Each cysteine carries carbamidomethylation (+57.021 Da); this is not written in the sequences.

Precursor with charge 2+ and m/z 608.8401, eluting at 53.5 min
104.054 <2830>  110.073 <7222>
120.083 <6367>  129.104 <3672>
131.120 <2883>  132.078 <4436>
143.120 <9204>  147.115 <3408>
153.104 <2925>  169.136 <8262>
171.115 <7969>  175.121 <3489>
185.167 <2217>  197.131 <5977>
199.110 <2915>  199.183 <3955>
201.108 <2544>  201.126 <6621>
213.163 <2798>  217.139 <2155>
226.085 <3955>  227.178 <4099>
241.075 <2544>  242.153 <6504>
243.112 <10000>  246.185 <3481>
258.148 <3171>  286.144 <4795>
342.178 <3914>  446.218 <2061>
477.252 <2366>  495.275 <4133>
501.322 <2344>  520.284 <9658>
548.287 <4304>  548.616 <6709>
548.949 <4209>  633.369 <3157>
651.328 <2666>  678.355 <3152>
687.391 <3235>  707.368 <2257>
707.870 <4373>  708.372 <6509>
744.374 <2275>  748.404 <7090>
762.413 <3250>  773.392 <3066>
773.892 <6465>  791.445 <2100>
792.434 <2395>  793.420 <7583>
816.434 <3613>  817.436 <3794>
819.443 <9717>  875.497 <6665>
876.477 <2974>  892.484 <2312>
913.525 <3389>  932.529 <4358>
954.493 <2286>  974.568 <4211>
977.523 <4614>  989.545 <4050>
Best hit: NQVIELPFEK
Reliability: 0.99
Formula: C56H89N13O17; Theoretical neutral mass: 1215.6499 Da; Error: +12.9 ppm; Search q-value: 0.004; From protein: ABC transporter substrate-binding protein (RAK27_10625, A0AAW9JRJ4); Residues: 284-293; Observed mass: 1215.666 Da
What each peak is: 147.115 (y1 +K), 520.284 (y4 +PFE), 633.369 (y5 +L), 762.413 (y6 +E), 875.497 (y7 +I), 974.568 (y8 +V), 243.112 (b2 +NQ), 342.178 (b3 +V), 129.104 (y1-H2O), 258.148 (y2-H2O), 226.085 (b2-NH3), 120.083 (imm. F)

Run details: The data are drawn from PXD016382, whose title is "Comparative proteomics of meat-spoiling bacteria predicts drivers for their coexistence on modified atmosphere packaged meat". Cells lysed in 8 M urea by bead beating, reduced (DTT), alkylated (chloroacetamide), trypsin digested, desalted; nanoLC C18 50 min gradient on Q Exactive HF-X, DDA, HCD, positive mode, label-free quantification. Recorded for this sample: material: bacterial cells; medium: meat simulation medium; time: exponential growth phase. Proteolysis was carried out with trypsin. Fragmentation by HCD; spectra measured on Q Exactive HF-X.